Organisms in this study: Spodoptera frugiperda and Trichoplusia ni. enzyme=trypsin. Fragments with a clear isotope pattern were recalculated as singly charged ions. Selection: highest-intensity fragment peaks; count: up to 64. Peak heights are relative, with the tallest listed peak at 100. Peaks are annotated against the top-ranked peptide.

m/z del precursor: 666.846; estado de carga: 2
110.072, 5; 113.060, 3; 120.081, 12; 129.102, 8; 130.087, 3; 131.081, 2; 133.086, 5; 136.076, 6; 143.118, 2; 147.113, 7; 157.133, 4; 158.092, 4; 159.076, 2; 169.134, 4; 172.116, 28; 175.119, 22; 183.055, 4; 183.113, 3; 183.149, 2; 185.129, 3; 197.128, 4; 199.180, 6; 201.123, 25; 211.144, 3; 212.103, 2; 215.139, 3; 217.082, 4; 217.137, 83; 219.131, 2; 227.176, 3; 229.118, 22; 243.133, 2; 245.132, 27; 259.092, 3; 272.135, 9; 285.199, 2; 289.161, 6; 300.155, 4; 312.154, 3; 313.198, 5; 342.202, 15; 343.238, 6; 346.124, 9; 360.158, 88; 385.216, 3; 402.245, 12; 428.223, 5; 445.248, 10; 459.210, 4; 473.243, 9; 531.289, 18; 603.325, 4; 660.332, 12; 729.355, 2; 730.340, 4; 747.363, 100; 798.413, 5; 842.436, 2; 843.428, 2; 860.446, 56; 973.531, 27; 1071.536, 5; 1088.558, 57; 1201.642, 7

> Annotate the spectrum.
y1 175.119
y2 289.161
y3 402.245
y4 531.289
y5 660.332
y6 747.363
y7 860.446
y8 973.531
y9 1088.558
y10 1201.642
b2 245.132
b3 360.158
b4 473.243
y1-NH3 158.092
y2-NH3 272.135
y3-NH3 385.216
y6-H2O 729.355
y6-NH3 730.340
y7-H2O 842.436
y7-NH3 843.428
y9-NH3 1071.536
a2 217.137
a4 445.248
int(IS-H2O) 183.113
int(LI-CO) 199.180
int(IS) 201.123
int(EI-CO) 215.139
int(SE) 217.082
int(LI) 227.176
int(LD) 229.118
int(EI) 243.133
int(EE) 259.092
int(LDL) 342.202
int(SEE) 346.124
int(ISEE) 459.210

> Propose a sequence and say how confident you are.
MLDLISEEINR
ID confidence: secure, 99%

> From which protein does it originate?
Small RNA 2'-O-methyltransferase (LOC118262371, A0A9R0EYY0, Spodoptera frugiperda), residues 508 to 518; the same sequence is also encoded elsewhere (other genes: 1).

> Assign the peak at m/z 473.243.
m/z 473.243 represents b4, namely the first 4 residues (MLDL), charge 1+.

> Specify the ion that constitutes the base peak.
The peak at m/z 747.363 comes from y6, that is, the last 6 residues (SEEINR), charge 1+.

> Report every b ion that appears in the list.
b2, b3 and b4.